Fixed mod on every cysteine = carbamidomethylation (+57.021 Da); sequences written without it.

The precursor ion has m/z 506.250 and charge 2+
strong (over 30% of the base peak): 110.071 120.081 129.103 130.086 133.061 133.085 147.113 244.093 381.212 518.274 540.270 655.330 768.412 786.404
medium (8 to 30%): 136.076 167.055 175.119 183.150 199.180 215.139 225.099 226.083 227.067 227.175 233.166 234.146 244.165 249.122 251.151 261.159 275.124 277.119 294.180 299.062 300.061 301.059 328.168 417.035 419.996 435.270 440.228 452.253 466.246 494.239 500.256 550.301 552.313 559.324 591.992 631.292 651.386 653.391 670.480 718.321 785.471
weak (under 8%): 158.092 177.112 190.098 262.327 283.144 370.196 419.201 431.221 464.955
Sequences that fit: {"DQLHHSFK": 0.90}
Theoretical neutral mass: 1010.4934 Da
Share of listed intensity explained: 57%
Organism: Homo sapiens
Neutral mass: 1010.485 Da
Residues whose order the peaks leave open: D1-Q2
Peak assignments:
147.11	y1 +K
294.18	y2 +F
381.21	y3 +S
518.27	y4 +H
655.33	y5 +H
328.17	y5 2+
768.41	y6 +L
244.09	b2 +DQ
494.24	b4 +LH
631.29	b5 +H
718.32	b6 +S
129.10	y1-H2O
130.09	y1-NH3
500.26	y4-H2O
440.23	y7-NH3 2+
226.08	b2-H2O
227.07	b2-NH3
225.10	internal HS
251.15	internal LH
275.12	internal HH
110.07	imm H
120.08	imm F

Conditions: Sample source (organism): Homo sapiens. Peptides were fragmented with HCD.